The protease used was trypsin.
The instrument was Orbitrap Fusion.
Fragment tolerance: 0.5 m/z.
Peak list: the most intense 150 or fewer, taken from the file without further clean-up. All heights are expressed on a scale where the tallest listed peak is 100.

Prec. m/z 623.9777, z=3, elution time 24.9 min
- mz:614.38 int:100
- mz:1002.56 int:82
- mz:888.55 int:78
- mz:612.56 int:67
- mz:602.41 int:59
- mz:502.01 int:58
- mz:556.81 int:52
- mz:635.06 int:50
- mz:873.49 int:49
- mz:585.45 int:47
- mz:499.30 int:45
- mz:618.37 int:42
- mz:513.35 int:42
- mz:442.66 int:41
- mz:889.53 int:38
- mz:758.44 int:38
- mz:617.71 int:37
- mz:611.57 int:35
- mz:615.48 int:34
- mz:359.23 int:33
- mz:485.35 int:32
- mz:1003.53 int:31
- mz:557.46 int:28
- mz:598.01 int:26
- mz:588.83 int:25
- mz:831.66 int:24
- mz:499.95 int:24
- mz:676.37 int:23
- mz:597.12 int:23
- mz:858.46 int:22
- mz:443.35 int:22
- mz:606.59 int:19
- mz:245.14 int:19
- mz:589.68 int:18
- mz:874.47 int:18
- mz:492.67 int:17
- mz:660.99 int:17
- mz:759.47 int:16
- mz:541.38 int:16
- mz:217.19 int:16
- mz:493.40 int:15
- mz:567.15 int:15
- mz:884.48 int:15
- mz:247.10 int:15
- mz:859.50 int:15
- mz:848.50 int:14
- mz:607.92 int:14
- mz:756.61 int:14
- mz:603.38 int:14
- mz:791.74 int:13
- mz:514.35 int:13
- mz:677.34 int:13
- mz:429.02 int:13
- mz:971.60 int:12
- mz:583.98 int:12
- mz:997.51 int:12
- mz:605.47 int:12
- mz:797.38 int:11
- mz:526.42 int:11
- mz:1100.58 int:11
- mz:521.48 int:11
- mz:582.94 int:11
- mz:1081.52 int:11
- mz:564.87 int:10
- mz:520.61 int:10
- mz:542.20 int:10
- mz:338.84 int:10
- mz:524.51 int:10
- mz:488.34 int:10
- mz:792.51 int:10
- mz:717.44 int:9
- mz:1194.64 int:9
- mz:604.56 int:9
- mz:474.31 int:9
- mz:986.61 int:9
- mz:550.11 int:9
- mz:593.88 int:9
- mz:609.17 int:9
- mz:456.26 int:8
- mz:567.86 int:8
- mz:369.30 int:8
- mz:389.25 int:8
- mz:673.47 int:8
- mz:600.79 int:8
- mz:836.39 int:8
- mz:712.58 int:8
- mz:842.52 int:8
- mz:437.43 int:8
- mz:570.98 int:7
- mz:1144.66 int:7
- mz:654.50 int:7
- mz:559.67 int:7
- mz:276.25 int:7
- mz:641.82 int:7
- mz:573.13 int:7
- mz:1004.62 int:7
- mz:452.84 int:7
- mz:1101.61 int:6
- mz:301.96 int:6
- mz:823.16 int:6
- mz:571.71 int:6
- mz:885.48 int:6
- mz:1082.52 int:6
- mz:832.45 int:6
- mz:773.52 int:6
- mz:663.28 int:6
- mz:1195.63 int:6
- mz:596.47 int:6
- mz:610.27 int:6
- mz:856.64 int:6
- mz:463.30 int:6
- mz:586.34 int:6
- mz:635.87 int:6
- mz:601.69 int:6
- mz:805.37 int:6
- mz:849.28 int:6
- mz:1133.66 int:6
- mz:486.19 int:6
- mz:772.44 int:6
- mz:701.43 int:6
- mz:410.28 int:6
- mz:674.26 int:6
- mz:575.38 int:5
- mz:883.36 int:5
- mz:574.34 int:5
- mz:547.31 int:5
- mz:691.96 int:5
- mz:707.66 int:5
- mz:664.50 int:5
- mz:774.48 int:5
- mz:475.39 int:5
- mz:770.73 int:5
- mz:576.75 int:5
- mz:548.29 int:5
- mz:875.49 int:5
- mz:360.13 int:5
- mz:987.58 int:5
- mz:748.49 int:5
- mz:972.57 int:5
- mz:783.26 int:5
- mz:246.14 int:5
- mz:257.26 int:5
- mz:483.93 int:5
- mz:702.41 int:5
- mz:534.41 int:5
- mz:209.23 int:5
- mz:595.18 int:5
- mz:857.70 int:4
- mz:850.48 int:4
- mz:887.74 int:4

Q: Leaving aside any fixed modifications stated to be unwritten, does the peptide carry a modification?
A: Negative.

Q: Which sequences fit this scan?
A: AHNREEFIDGVNEALR (99%)

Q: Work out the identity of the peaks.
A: b2 = 209.23; y3 = 359.23; y3 13C = 360.13; b6++ = 369.30; y8++ = 437.43; b7++ = 442.66; y4 = 488.34; b8++ = 499.30; b9++ = 556.81; b10++ = 585.45; y5 = 602.41; y5 13C = 603.38; p-H2O+++ = 618.37; b11++ = 635.06; y6 = 701.43; b13++ = 756.61; y7 = 758.44; y7 13C = 759.47; y14++ = 831.66; b15++ = 848.50; y8 = 873.49; y8 13C = 874.47; b7 = 884.48; b7 13C = 885.48; y9 = 986.61; y9 13C = 987.58; b8 = 997.51; y10 = 1133.66

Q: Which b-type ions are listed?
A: b2, b6, b7, b8, b9, b10, b11, b13 and b15.

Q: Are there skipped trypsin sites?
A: The missed-cleavage count is 1, with no cut after R4.

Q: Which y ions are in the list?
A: y3, y4, y5, y6, y7, y8, y9, y10 and y14.

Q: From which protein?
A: D-alanine--D-alanine ligase (ddl, A0A6N2Z8H5), residues 349 to 364.